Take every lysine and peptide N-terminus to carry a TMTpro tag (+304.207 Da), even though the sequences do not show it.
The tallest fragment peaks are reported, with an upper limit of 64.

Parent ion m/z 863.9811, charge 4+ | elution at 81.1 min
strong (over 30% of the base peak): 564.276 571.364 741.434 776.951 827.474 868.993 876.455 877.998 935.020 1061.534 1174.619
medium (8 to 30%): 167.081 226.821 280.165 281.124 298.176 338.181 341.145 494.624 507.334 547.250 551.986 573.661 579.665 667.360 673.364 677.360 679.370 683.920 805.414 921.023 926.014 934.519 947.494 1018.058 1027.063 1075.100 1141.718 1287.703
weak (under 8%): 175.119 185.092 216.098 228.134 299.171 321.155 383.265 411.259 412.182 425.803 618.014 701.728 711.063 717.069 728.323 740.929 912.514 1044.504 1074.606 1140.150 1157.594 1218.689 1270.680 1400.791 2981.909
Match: KLYQPQDATTNPSLILNAAQIPEYR
Probability: 99%
Modifications: only the fixed ones
Elemental formula: C143[13C]14H252N36[15N]4O46
Theoretical neutral mass: 3451.8960 Da
Precursor mass error: -0.2 ppm
Intensity explained: 82%
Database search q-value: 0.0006
Measured neutral mass: 3451.895 Da
Peptide ends: one end was not made by the enzyme
Assignments: PS-H2O internal at 167.081, y1+ at 175.119, PS internal at 185.092, TN internal at 216.098, LN internal at 228.134, PSL-H2O internal at 280.165, PSL internal at 298.176, LNA internal at 299.171, y2-NH3+ at 321.155, y2+ at 338.181, PQD internal at 341.145, PSLI internal at 411.259, PQDA internal at 412.182, b2++ at 425.803, b3++ at 507.334, y4-NH3+ at 547.250, y4+ at 564.276, b4++ at 571.364, y5+ at 677.360, b6++ at 683.920, b7++ at 741.434, b8++ at 776.951, y6+ at 805.414, b9++ at 827.474, b10-H2O++ at 868.993, y7+ at 876.455, b10++ at 877.998, b11-H2O++ at 926.014, b11++ at 935.020, y8+ at 947.494, b13-H2O++ at 1018.058, b13++ at 1027.063, y9-NH3+ at 1044.504, y9+ at 1061.534, b14-H2O++ at 1074.606, b14-NH3++ at 1075.100, b15++ at 1140.150, b4+ at 1141.718, y10-NH3+ at 1157.594, y10+ at 1174.619, y11-NH3+ at 1270.680, y11+ at 1287.703, y12+ at 1400.791

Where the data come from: The peptides come from proteins digested with trypsin. The measurements were made on Orbitrap Fusion Lumos.